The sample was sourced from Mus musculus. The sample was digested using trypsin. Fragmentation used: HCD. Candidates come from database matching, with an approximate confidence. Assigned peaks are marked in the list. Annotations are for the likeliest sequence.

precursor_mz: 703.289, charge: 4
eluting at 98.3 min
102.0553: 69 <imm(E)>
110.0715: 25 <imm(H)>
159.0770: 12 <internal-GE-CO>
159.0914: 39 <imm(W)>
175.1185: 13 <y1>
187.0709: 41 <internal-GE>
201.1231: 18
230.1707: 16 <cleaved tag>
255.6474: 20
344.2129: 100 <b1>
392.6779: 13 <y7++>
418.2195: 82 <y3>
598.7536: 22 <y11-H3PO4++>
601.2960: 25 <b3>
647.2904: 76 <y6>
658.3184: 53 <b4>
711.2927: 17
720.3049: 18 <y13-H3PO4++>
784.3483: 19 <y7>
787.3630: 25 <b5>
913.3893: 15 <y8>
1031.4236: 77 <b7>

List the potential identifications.
(tmt)-NPC(cam)GEEDLEGWS(ph)DVEHGGDGWR
Est. probability: 0.99

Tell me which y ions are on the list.
y1, y3, y6, y7 and y8.

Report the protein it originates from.
F-box only protein 2 (Fbxo2, Q80UW2), residues 130 to 151.